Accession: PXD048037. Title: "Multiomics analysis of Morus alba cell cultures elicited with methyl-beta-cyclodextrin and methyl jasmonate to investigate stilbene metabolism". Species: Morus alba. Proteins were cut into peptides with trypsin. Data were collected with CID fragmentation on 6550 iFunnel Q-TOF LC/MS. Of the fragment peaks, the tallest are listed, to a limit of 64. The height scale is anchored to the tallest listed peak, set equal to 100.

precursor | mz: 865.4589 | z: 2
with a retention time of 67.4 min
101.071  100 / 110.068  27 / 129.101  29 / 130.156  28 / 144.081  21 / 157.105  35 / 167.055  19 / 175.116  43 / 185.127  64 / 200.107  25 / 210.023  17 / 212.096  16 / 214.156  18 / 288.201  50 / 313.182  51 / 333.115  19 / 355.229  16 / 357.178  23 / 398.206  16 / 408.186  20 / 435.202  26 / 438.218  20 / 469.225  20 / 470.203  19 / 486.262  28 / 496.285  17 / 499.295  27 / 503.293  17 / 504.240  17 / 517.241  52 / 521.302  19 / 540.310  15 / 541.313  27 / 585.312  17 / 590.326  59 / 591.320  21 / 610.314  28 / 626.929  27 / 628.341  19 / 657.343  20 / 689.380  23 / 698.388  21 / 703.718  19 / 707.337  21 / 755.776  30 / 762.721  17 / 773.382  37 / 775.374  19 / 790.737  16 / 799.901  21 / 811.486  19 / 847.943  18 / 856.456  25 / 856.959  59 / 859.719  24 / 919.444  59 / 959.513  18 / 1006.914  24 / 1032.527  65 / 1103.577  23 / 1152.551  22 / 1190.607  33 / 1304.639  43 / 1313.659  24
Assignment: IAQLNSAIDDVSSQLR
Reliability: 99%
Alternative assignments: none in contention
Chemical formula: C72H124N22O27; Theoretical neutral mass: 1728.9006 Da; Precursor mass error: +1.5 ppm; Matched intensity: 46%; Cleavages seen: 11 of 15; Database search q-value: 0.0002; Protein: Localized to the inner membrane of the chloroplast (L484_024832, W9QWH0); Precursor neutral mass: 1728.903 Da; Order not fixed by the main ion series: I1-A2, D9-V11, S13-Q14
Annotated peaks:
Imm-Q 101.071
y_1 175.116
b_2 185.127
y_2 288.201
b_3 313.182
y_4-NH3 486.262
y_4 503.293
b_5 540.310
y_5 590.326
b_6-NH3 610.314
b_7 698.388
y_14^2+ 773.382
y_15-H2O^2+ 799.901
prec-H2O^2+ 856.456
prec-NH3^2+ 856.959
y_8 919.444
y_9 1032.527
y_10 1103.577
y_11 1190.607
y_12 1304.639